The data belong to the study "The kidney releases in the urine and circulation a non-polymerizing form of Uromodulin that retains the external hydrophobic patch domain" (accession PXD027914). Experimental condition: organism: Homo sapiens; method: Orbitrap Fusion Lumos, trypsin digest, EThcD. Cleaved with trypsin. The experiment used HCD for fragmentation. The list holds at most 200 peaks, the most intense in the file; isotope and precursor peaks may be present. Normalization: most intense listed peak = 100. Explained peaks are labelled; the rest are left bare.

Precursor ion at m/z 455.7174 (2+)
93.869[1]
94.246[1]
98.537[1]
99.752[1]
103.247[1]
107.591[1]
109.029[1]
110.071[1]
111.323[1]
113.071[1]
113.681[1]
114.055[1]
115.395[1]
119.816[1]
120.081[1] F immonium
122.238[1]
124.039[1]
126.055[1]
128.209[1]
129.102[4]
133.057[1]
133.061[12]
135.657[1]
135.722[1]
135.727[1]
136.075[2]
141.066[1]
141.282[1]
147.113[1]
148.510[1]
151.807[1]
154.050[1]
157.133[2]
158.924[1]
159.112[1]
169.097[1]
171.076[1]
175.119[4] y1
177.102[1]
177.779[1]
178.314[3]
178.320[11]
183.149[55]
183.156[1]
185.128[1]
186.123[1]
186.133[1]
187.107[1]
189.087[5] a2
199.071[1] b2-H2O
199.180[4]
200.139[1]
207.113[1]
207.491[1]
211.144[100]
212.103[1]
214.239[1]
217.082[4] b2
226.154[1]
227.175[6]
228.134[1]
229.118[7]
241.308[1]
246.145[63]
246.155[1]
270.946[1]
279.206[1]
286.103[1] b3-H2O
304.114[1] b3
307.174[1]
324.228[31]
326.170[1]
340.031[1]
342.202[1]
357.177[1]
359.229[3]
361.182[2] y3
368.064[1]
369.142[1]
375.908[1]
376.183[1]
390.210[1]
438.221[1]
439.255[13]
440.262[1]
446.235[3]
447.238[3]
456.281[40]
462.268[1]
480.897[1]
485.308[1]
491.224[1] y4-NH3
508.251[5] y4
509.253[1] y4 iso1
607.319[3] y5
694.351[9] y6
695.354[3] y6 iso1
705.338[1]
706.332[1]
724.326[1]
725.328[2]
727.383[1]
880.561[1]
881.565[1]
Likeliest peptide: SESVFADR (confidence 90%)
PTMs: none
Calculated monoisotopic mass: 909.4192 Da
Error: +1.1 ppm
Matched intensity: 9%
Observed mass: 909.420 Da
Residues the ladder does not order: S1-E2, A6-D7